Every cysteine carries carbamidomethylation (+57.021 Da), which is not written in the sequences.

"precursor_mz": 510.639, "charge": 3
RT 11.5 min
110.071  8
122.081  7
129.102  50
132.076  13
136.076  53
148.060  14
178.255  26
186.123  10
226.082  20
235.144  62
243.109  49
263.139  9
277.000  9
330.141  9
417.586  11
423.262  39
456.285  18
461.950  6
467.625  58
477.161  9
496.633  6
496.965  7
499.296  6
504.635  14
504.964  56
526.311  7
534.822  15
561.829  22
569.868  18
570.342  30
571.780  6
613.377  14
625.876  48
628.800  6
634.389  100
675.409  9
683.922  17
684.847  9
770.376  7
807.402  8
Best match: YVKAGKRIPRRGE (very likely)
PTMs: none | Molecular formula: C67H116N24O17 | Matched intensity: 59% | Bond coverage: 5 of 12 | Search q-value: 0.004 | Neutral mass: 1528.895 Da | Residues the ladder does not order: G5-G12
Labelled peaks: y1 at 148.060; y9++ at 534.822; y10++ at 570.342; y11++ at 634.389; y11+++ at 423.262; y12++ at 683.922; y12+++ at 456.285; b2 at 263.139; y9-NH3++ at 526.311; y10-NH3++ at 561.829; y11-NH3++ at 625.876; y12-NH3++ at 675.409; a2 at 235.144; p-H2O+++ at 504.635; p-NH3+++ at 504.964; internal GK at 186.123; imm. Y at 136.076

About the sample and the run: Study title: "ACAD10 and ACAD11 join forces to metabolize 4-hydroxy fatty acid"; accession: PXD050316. Derived from Homo sapiens. HA/SBP-tagged ACAD10 affinity-purified from HepG2 lysate with anti-HA or streptavidin beads; S-Trap digestion with trypsin/LysC; nano-LC reversed-phase C18 gradient; Orbitrap Fusion Lumos DDA with HCD, Orbitrap MS1/MS2; Proteome Discoverer Sequest search. Sample conditions: material: cell lysate affinity pull-down; extract: anti-HA pull-down. Data were collected with HCD fragmentation on Orbitrap Fusion Lumos.